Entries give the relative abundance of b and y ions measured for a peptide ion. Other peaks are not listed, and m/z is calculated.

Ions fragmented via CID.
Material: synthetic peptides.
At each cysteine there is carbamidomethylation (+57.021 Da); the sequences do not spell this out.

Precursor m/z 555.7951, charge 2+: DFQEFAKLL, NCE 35
[979.488]=999 (b8); [866.404]=649 (b7); [738.309]=569 (b6); [490.248]=390 (b8++); [720.429]=310 (y6)
[245.186]=300 (y2); [373.281]=300 (y3); [424.747]=300 (y7++); [433.706]=230 (b7++); [591.386]=220 (y5)
[520.204]=190 (b4); [667.272]=190 (b5); [444.318]=180 (y4); [848.488]=160 (y7); [498.282]=80 (y8++)
[391.161]=70 (b3); [263.103]=60 (b2)

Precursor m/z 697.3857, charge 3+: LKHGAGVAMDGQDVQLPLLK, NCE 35
[583.418]=999 (y5); [925.572]=582 (y8); [640.806]=527 (b13++); [470.334]=472 (y4); [810.545]=461 (y7)
[972.522]=373 (b19++); [711.476]=340 (y6); [915.980]=307 (b18++); [690.340]=296 (b14++); [924.985]=274 (y18++)
[754.370]=252 (b15++); [490.753]=230 (b10++); [663.394]=230 (b7); [859.438]=220 (b17++); [980.498]=154 (b10)
[519.263]=132 (b11++); [714.382]=132 (y13++); [433.239]=121 (b9++); [678.863]=121 (y12++); [1110.652]=121 (y10)
[373.281]=110 (y3); [865.471]=110 (b9); [856.456]=99 (y17++); [734.431]=88 (b8); [564.325]=77 (b6)
[613.343]=77 (y11++); [527.319]=66 (y9++); [260.197]=55 (y2); [507.304]=55 (b5); [555.830]=55 (y10++)
[792.427]=55 (y15++); [1037.520]=55 (b11); [1165.578]=55 (b12); [1225.679]=55 (y11); [827.945]=44 (y16++)
[989.033]=44 (y19++); [1053.630]=44 (y9); [242.186]=33 (b2); [332.200]=33 (b7++); [356.242]=33 (y6++)
[405.776]=33 (y7++); [436.267]=33 (b4); [763.916]=33 (y14++); [254.156]=22 (b5++); [282.666]=22 (b6++)
[292.213]=22 (y5++); [367.719]=22 (b8++); [1280.605]=22 (b13); [235.670]=11 (y4++)

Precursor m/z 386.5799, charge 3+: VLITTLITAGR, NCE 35
[213.160]=999 (b2); [473.290]=926 (y9++); [175.119]=200 (y1); [404.225]=182 (y4); [326.244]=164 (b3)
[416.748]=127 (y8++); [641.423]=73 (b6); [232.140]=55 (y2); [303.178]=55 (y3); [517.309]=55 (y5)
[529.832]=55 (y10++); [202.616]=36 (y4++); [315.700]=36 (y6++); [366.224]=36 (y7++); [528.339]=36 (b5)
[427.292]=18 (b4)

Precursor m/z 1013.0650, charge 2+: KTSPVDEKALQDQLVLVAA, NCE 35
[933.023]=999 (b17++); [968.541]=609 (b18++); [883.488]=370 (b16++); [826.946]=250 (b15++); [628.330]=90 (b6)
[1069.625]=60 (y10); [1312.674]=60 (b12); [828.483]=50 (y8); [885.468]=50 (b8); [1397.800]=50 (y13)
[757.373]=40 (b7); [956.541]=40 (y9); [1197.647]=40 (b11); [513.303]=20 (b5); [713.456]=20 (y7)
[777.412]=20 (b14++); [1268.757]=20 (y12); [1553.817]=20 (b14); [1652.885]=20 (b15); [720.870]=10 (b13++)
[854.978]=10 (y16++); [1140.662]=10 (y11); [1440.733]=10 (b13)

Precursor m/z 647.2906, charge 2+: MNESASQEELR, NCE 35
[761.379]=999 (y6); [919.448]=735 (y8); [832.416]=514 (y7); [1048.491]=514 (y9); [546.288]=367 (y4)
[620.234]=309 (b6); [674.347]=279 (y5); [375.133]=235 (b3); [533.202]=235 (b5); [246.091]=220 (b2)
[417.246]=220 (y3); [748.293]=220 (b7); [581.770]=176 (y10++); [877.336]=147 (b8); [288.203]=118 (y2)
[462.165]=103 (b4); [524.749]=103 (y9++); [1119.462]=88 (b10); [1006.378]=73 (b9); [1162.533]=73 (y10)
[460.228]=44 (y8++)

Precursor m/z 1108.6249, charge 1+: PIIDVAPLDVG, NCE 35
[1033.593]=999 (b10); [609.361]=500 (b6); [934.524]=500 (b9); [500.271]=260 (y5); [571.309]=200 (y6)
[819.497]=130 (b8); [439.255]=120 (b4); [538.324]=100 (b5); [706.413]=40 (b7); [898.488]=40 (y9)
[670.377]=20 (y7); [785.404]=20 (y8); [324.228]=10 (b3)

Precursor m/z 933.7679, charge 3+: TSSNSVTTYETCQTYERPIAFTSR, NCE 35
[1112.521]=999 (y18++); [865.420]=290 (y14++); [1061.997]=260 (y17++); [1011.473]=130 (y16++); [814.896]=90 (y13++)
[791.441]=50 (y7); [576.262]=40 (b6); [670.852]=40 (y11++); [474.275]=30 (y8++); [734.881]=30 (y12++)
[477.194]=20 (b5); [620.328]=20 (y10++); [778.358]=20 (b8); [677.310]=10 (b7); [1004.931]=10 (b17++)
[1053.458]=10 (b18++); [1070.464]=10 (b10); [1171.511]=10 (b11)

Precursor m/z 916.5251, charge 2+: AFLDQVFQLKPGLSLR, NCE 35
[642.393]=999 (y6); [1158.699]=359 (y10); [770.488]=307 (y7); [693.417]=205 (y12++); [1062.562]=205 (b9)
[883.572]=179 (y8); [1011.631]=141 (y9); [949.478]=102 (b8); [674.351]=90 (b6); [807.472]=90 (y14++)
[881.007]=90 (y15++); [821.419]=77 (b7); [375.235]=64 (y3); [750.930]=64 (y13++); [1257.768]=64 (y11)
[629.388]=51 (y11++); [579.853]=38 (y10++); [1190.657]=38 (b10); [447.224]=26 (b4); [545.341]=26 (y5)
[575.282]=26 (b5); [1385.826]=26 (y12); [1457.815]=26 (b13); [1500.853]=26 (y13); [1657.931]=26 (b15)
[488.319]=13 (y4); [644.358]=13 (b11++); [672.869]=13 (b12++)

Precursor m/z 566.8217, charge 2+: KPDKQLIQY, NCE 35
[823.504]=999 (b7); [476.285]=729 (b8++); [1004.541]=300 (y8); [310.140]=290 (y2); [710.420]=230 (b6)
[502.774]=220 (y8++); [454.248]=170 (y7++); [907.488]=160 (y7); [412.255]=140 (b7++); [226.155]=130 (b2)
[341.182]=110 (b3); [792.461]=110 (y6); [951.562]=100 (b8); [469.277]=90 (b4); [182.081]=70 (y1)
[423.224]=70 (y3); [536.308]=70 (y4); [355.713]=60 (b6++); [597.336]=60 (b5); [664.366]=30 (y5)
[396.734]=10 (y6++)

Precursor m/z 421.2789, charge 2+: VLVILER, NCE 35
[629.398]=999 (y5); [213.160]=480 (b2); [530.330]=380 (y4); [312.228]=220 (b3); [304.162]=90 (y2)
[175.119]=80 (y1); [315.203]=70 (y5++); [417.246]=70 (y3); [538.396]=60 (b5); [371.745]=30 (y6++)
[667.439]=20 (b6); [742.482]=20 (y6)